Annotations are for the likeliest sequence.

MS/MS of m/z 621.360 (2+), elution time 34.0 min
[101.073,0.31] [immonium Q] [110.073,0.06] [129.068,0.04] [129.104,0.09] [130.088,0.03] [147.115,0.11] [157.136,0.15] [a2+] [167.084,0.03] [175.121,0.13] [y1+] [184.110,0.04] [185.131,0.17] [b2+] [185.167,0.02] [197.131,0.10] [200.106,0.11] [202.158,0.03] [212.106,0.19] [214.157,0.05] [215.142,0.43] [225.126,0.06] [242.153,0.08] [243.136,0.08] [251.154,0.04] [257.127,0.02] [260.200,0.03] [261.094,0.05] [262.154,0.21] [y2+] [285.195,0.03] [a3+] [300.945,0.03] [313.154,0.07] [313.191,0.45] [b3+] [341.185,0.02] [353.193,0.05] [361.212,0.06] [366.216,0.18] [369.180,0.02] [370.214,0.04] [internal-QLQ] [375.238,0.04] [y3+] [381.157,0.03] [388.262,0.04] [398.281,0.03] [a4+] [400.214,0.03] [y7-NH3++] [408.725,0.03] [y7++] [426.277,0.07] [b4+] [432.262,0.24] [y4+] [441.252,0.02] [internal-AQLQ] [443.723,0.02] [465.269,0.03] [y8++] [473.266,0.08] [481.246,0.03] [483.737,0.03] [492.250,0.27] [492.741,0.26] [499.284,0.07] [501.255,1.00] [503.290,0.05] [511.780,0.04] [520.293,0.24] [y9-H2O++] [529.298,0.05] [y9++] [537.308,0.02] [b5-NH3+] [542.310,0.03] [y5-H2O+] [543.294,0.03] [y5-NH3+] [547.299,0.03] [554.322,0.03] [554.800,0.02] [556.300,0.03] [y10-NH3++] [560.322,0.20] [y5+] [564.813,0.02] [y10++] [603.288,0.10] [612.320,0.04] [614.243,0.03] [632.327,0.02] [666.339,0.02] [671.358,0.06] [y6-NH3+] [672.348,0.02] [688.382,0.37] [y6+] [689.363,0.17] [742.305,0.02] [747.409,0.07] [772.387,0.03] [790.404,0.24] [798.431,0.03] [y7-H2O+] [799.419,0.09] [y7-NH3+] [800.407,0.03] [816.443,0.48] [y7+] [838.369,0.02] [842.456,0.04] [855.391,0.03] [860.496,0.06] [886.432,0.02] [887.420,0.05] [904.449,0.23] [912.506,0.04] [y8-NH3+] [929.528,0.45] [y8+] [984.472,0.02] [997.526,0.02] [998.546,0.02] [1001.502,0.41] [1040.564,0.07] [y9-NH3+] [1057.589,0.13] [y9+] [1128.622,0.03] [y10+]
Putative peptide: LAQLQQQGISR
Assignment confidence: 99%
Mods: none
Chemical formula: C52H92N18O17
Share of listed intensity explained: 43%
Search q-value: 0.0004
Precursor neutral mass: 1240.705 Da
Termini: one end was not made by the enzyme

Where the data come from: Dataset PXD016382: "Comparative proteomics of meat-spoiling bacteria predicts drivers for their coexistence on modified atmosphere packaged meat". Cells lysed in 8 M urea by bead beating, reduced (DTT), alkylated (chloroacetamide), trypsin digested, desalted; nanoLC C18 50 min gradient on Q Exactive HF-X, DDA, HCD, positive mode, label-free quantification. Sample details: material: bacterial cells; medium: meat simulation medium; time: exponential growth phase. For digestion, trypsin was used. Setup: Q Exactive HF-X, HCD.